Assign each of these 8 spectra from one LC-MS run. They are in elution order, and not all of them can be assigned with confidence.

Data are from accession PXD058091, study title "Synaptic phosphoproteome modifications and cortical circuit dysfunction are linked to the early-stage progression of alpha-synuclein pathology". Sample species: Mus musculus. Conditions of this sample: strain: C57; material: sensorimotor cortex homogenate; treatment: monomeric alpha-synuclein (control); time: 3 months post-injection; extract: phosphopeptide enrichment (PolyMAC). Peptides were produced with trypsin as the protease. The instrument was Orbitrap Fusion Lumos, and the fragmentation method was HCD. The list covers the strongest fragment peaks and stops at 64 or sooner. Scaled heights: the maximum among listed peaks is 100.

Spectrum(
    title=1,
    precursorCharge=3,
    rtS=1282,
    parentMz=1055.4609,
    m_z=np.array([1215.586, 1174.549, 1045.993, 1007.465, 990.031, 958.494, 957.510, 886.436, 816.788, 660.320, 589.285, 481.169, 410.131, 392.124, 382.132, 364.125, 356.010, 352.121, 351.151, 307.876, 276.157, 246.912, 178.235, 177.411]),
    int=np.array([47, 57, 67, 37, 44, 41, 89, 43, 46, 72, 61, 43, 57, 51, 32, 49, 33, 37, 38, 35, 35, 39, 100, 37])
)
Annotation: -
Candidate: unassigned

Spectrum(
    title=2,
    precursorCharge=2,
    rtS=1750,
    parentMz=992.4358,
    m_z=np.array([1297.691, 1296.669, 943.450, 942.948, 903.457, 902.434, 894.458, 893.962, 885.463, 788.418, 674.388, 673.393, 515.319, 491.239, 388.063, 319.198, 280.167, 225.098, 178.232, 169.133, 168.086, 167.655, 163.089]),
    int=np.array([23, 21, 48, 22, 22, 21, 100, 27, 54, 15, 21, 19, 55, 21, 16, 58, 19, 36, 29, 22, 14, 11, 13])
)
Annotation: 319.198 [y3] | 515.319 [y5] | 885.463 [y9] | 943.450 [prec-H3PO4++ isotope] | 942.948 [prec-H3PO4++] | 1296.669 [y13] | 673.393 [y7] | 788.418 [y8]
Candidate: KS(ph)HSS(ph)PSLNPDASPVTAK as its M+1 isotope
Match confidence: unlikely
Not ruled out: KSHS(ph)S(ph)PSLNPDASPVTAK as its M+1 isotope (unlikely); KS(ph)HS(ph)SPSLNPDASPVTAK as its M+1 isotope (unlikely); KSHSS(ph)PS(ph)LNPDASPVTAK as its M+1 isotope (unlikely)
The fragments leave the site open.

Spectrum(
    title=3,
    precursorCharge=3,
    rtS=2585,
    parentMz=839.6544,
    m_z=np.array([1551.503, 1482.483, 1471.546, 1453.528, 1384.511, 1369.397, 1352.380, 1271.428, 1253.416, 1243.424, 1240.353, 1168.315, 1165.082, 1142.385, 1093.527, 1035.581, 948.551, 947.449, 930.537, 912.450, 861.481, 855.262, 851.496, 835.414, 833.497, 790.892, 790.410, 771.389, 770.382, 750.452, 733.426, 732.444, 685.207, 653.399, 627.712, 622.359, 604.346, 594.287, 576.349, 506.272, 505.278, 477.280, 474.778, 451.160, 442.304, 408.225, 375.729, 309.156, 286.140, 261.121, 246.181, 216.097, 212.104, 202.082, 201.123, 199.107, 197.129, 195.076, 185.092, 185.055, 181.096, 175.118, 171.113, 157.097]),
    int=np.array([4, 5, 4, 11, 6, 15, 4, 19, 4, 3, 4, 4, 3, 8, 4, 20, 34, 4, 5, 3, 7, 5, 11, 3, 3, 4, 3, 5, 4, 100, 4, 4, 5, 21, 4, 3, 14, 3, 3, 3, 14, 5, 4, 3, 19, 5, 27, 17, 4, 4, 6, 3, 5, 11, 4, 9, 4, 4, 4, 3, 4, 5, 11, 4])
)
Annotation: -
Candidate: not identified

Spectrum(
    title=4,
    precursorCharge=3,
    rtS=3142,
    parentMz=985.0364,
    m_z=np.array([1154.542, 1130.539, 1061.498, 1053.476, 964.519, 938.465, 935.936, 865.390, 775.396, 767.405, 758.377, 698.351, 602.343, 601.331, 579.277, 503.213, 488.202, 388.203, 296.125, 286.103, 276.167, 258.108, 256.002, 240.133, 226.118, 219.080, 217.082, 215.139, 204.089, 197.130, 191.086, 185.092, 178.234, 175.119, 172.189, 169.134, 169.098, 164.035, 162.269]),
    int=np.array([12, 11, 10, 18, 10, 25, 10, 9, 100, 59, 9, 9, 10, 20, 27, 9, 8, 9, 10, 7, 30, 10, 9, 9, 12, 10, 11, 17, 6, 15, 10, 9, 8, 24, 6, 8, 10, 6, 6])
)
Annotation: 775.396 [y7] | 276.167 [y2] | 579.277 [y5] | 938.465 [y8] | 175.119 [y1] | 1053.476 [y9] | 215.139 [a2] | 197.130 [int PV] | 1154.542 [y10] | 217.082 [int ES] | 758.377 [y7-NH3] | 388.203 [y7++] | 169.134 [int PV-CO]
Candidate: EIEDLS(ph)QS(ph)QS(ph)PESETDYPVSTDTR
Match confidence: unlikely
Not ruled out: EIEDLS(ph)QSQS(ph)PES(ph)ETDYPVSTDTR (unlikely); EIEDLSQS(ph)QS(ph)PES(ph)ETDYPVSTDTR (unlikely); EIEDLS(ph)QS(ph)QSPES(ph)ETDYPVSTDTR (unlikely)
The fragments leave the site open.

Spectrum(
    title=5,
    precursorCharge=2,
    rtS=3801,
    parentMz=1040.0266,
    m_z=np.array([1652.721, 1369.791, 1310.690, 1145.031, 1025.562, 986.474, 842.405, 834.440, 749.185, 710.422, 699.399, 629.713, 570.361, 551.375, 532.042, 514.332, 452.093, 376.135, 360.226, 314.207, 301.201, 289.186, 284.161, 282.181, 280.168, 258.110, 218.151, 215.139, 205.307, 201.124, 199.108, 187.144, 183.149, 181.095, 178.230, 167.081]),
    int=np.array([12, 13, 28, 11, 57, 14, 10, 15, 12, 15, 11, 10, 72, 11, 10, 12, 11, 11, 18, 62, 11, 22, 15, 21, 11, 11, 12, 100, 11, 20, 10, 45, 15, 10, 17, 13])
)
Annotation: 215.139 [b2] | 570.361 [y6] | 314.207 [b3] | 1025.562 [y10] | 187.144 [a2] | 1310.690 [y13] | 289.186 [y3] | 282.181 [int PLA] | 201.124 [y2-NH3] | 360.226 [y4] | 218.151 [y2] | 514.332 [b5] | 258.110 [int QE] | 699.399 [y7] | 199.108 [int PT] | 181.095 [int PT-H2O]
Candidate: TLVLSSS(ph)PTSPTQEPLAAAK as its M+1 isotope
Match confidence: likely
Not ruled out: TLVLSS(ph)SPTSPTQEPLAAAK as its M+1 isotope (unlikely); TLVLS(ph)SSPTSPTQEPLAAAK as its M+1 isotope (unlikely)
The fragments leave the site open.

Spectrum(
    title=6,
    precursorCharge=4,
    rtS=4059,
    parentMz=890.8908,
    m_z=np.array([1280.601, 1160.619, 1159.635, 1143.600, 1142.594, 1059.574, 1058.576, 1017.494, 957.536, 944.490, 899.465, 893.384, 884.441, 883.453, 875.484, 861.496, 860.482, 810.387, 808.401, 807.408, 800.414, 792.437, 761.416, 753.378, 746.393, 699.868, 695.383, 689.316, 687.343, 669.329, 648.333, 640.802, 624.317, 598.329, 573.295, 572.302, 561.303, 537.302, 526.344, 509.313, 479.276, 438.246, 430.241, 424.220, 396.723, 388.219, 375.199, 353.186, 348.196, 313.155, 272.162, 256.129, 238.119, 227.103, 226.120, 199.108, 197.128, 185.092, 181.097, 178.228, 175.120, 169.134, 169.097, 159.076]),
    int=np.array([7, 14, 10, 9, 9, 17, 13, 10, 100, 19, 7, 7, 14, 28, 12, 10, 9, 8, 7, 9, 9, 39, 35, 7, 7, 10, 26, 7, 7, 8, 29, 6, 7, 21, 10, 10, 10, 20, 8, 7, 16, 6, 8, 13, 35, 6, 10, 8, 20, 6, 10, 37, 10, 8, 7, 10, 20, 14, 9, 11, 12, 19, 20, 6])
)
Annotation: 792.437 [y8] | 256.129 [int PAS] | 396.723 [y8++] | 883.453 [b9-H3PO4] | 695.383 [y7] | 598.329 [y6] | 169.097 [b2-NH3] | 348.196 [y7++] | 424.220 [int PAPAS] | 175.120 [y1] | 572.302 [b6] | 238.119 [int PAS-H2O] | 800.414 [b8] | 430.241 [y4] | 624.317 [y13-H3PO4++] | 388.219 [b4]
Candidate: KGTTPSDLT(ph)PDDS(ph)PLQSFPASPTST(ph)PPPAPASR
Match confidence: unlikely
Not ruled out: KGTTPSDLTPDDS(ph)PLQS(ph)FPASPTST(ph)PPPAPASR (unlikely); KGTTPSDLT(ph)PDDSPLQS(ph)FPASPTST(ph)PPPAPASR (unlikely)
The fragments leave the site open.

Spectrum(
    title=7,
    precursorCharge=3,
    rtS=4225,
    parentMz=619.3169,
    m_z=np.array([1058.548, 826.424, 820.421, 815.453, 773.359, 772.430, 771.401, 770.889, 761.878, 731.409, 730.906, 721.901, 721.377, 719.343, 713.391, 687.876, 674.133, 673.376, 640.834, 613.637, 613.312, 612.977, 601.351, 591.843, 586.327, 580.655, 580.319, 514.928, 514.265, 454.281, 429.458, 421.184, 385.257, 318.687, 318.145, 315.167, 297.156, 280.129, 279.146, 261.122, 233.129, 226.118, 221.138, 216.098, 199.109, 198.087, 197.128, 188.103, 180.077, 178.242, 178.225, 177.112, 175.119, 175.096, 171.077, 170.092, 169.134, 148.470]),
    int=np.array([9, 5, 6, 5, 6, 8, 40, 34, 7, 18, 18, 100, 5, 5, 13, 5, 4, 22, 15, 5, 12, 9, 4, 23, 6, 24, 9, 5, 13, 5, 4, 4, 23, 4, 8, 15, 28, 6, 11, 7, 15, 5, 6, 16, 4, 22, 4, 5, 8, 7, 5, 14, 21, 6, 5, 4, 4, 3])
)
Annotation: 721.901 [y13-H3PO4++] | 770.889 [y13++] | 297.156 [b3-H2O] | 385.257 [y3] | 591.843 [y11-H3PO4++] | 198.087 [b2-H2O] | 673.376 [y12-H3PO4++] | 175.119 [y1] | 216.098 [b2] | 315.167 [b3] | 233.129 [int PY-CO] | 640.834 [y11++] | 514.265 [y13+++] | 613.312 [prec-NH3+++] | 612.977 [prec-H2O+++] | 318.145 [int PYG] | 261.122 [int PY] | 761.878 [y13-H2O++] | 586.327 [prec-H3PO4+++] | 820.421 [y14++] | 454.281 [y4-H3PO4] | 188.103 [a2] | 197.128 [int VP] | 169.134 [int VP-CO]
Candidate: QSVPYGMATVIRS(ph)PLR as its M+1 isotope
Match confidence: probable
Not ruled out: none found
PTMs: phosphorylation on S13
Molecular formula: C78H132N23O25PS
Calculated monoisotopic mass: 1853.9223 Da
Intensity explained: 60%
Order not shown by the fragments: Q1-S2, P4-Y5, G6-S13, P14-L15

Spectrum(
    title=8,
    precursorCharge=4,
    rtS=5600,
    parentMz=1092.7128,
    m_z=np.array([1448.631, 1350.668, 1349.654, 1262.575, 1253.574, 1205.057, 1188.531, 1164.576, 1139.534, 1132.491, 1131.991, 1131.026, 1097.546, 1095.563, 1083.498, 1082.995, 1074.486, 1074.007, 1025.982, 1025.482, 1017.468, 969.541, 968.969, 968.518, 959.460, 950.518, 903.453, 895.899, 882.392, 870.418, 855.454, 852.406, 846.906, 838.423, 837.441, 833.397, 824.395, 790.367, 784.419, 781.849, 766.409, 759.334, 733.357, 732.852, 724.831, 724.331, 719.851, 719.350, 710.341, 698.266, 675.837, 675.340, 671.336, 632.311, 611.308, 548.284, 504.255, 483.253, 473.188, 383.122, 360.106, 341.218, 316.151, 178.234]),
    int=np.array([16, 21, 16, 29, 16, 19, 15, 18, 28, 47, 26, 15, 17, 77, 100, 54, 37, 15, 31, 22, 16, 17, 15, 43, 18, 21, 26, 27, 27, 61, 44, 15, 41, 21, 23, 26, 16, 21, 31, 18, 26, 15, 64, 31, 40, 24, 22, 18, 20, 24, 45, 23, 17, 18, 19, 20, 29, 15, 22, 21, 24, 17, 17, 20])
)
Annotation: 1083.498 [y19-H3PO4++ isotope] | 1095.563 [y9] | 733.357 [y6] | 870.418 [y7] | 1082.995 [y19-H3PO4++] | 1132.491 [y19++ isotope] | 855.454 [b9] | 846.906 [y15-H3PO4++] | 724.831 [y12++ isotope] | 1074.486 [y18++] | 732.852 [y13-H3PO4++] | 784.419 [b8] | 1025.982 [y18-H3PO4++ isotope] | 1262.575 [y10] | 504.255 [y4] | 1139.534 [y20-H3PO4++] | 895.899 [y15++] | 1131.991 [y19++] | 903.453 [y16-H3PO4++] | 766.409 [b8-H2O] | 724.331 [y12++] | 360.106 [int DDE] | 675.340 [y12-H3PO4++] | 837.441 [b9-H2O] | 473.188 [int IDDE] | 1025.482 [y18-H3PO4++] | 790.367 [y14-H3PO4++] | 838.423 [b9-NH3] | 950.518 [b10-H2O] | 1350.668 [y12-H3PO4 isotope] | 548.284 [y9++] | 1205.057 [y21-H3PO4++] | 781.849 [y13++] | 632.311 [y5] | 1164.576 [y10-H3PO4] | 671.336 [b7] | 1448.631 [b14-H2O] | 1349.654 [y12-H3PO4] | 852.406 [y7-H2O] | 1188.531 [y20++]
Candidate: TPGLSQSLALSS(ph)DES(ph)LDMIDDEILDDGQS(ph)PKHTQSQNR
Match confidence: unlikely
Not ruled out: TPGLSQSLALS(ph)S(ph)DESLDMIDDEILDDGQS(ph)PKHTQSQNR (unlikely); TPGLSQSLALS(ph)SDES(ph)LDMIDDEILDDGQS(ph)PKHTQSQNR (unlikely)
The fragments leave the site open.